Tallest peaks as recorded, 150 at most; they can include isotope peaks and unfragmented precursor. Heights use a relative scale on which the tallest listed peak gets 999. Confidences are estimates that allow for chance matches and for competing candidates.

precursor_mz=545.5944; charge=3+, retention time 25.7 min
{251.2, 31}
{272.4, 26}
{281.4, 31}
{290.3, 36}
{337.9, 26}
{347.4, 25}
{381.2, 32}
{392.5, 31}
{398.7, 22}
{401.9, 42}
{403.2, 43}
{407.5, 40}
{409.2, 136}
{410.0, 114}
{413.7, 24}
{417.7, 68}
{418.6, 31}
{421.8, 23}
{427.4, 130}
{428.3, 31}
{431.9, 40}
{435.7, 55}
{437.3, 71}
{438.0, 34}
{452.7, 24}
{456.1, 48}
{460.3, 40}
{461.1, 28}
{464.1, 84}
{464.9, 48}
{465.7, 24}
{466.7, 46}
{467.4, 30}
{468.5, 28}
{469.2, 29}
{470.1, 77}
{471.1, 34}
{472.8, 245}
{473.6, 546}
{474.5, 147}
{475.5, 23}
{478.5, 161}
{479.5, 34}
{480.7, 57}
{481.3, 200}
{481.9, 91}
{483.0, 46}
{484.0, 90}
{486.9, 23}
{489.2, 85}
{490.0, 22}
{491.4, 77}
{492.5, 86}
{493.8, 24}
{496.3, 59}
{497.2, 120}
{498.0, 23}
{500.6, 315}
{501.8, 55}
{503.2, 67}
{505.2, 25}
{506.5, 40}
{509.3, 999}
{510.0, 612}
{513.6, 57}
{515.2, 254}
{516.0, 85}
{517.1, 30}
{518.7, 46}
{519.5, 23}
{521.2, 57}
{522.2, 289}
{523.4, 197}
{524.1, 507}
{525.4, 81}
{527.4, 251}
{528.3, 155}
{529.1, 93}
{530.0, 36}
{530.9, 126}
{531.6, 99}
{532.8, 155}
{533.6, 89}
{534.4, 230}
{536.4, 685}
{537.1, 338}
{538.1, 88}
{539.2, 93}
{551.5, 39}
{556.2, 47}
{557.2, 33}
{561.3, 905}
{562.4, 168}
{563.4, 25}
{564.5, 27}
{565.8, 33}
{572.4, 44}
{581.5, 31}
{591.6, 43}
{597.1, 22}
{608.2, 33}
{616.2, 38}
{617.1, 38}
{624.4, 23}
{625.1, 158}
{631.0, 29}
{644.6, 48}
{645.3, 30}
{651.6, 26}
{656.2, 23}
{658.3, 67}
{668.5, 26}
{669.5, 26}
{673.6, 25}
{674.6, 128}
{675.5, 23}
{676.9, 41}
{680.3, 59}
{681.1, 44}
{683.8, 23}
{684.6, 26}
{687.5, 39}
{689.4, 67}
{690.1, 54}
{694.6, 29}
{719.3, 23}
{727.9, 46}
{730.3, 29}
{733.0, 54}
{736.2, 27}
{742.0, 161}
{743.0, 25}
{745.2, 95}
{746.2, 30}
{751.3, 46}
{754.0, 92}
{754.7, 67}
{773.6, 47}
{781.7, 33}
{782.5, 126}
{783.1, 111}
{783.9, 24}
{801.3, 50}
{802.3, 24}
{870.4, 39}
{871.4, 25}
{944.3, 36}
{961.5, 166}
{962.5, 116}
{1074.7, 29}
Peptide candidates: {"AGEEHYNC[+57.0215]ISALHK[+6.0201]": "99%"}
Modified residues: carbamidomethylation on C8 and a heavy SILAC label on K14
Chemical formula: C63[13C]6H105N21O23S
Calculated mass: 1633.7614 Da
Precursor error: -0.0 ppm
Share of listed intensity explained: 22%
Backbone bonds with an ion: 9 of 13
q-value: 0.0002
Source protein: ATPase WRNIP1 (Wrnip1, Q91XU0)
Position in protein: 490-503
Neutral mass: 1633.761 Da
Peak identities: 290.3 y2, 481.3 b8++, 522.2 y13+++, 524.1 b5, 561.3 y5, 562.4 y5 13C, 625.1 y10++, 674.6 y6, 675.5 y6 13C, 742.0 b13++, 754.0 y12++, 782.5 y13++, 801.3 b7, 802.3 b7 13C, 961.5 b8, 962.5 b8 13C

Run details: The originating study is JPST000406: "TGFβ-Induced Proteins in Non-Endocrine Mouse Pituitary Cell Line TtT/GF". This sample is of Mus musculus origin. The peptides come from proteins digested with trypsin. For these measurements the instrument was LTQ Orbitrap. The fragment scans are low resolution (about ±0.5 m/z).